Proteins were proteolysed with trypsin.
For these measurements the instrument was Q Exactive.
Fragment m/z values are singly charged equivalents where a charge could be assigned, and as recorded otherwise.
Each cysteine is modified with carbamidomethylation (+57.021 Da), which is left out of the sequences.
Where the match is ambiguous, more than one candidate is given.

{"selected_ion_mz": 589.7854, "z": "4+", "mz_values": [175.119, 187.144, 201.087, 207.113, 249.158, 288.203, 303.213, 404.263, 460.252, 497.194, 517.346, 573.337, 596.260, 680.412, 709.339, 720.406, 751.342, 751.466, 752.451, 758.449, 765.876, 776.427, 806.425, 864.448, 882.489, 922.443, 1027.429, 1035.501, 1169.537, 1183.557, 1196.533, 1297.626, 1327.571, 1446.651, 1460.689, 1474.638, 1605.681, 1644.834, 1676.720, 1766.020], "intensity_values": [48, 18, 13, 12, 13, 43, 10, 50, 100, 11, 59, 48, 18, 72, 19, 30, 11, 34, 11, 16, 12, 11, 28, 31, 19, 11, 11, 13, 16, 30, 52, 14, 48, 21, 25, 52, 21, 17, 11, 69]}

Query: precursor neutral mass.
A neutral mass of 2355.112 Da follows from (m/z − 1.00728) × 4.

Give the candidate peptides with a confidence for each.
ASKEEWEHAQMFMAYLTKR
Conf.: very high, 99%

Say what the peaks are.
175.119 [y1], 303.213 [y2], 404.263 [y3], 517.346 [y4], 680.412 [y5], 882.489 [y7], 1196.533 [b10], 1327.571 [b11], 1446.651 [a12], 1474.638 [b12], 1605.681 [b13], 1676.720 [b14]